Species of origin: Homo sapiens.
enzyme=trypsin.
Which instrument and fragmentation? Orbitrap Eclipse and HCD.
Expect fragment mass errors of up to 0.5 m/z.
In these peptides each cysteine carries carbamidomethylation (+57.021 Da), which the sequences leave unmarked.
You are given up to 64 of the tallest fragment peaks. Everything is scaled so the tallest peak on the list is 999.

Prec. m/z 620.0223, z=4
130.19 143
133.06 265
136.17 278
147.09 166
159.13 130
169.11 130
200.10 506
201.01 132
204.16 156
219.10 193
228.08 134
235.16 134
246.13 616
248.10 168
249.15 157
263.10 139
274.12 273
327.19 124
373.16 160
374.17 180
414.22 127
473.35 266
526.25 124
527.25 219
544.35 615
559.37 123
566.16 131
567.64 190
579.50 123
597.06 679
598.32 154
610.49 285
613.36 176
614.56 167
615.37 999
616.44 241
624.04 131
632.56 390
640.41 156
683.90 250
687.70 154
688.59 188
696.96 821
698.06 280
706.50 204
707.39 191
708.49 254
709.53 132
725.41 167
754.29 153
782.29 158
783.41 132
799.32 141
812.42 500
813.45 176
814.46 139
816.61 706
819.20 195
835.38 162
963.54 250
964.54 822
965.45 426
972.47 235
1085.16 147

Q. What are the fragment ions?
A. 696.96 [b13^2+]; 597.06 [b11^2+]; 812.42 [y6]; 632.56 [b12^2+]; 136.17 [immonium Y]; 972.47 [y7]; 813.45 [y6 13C]; 248.10 [y2]; 725.41 [y5]; 147.09 [y1]; 799.32 [b8]; 159.13 [immonium W]

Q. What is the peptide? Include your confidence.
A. DGSPAHPHFMDAELCSQYWTK
Estimated confidence: near certain, 99%

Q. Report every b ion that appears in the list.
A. b8, b11, b12 and b13.

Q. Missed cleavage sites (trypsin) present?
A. The peptide contains none.

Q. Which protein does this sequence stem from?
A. Mitochondrial genome maintenance exonuclease 1 (MGME1, Q9BQP7), residues 300 to 320.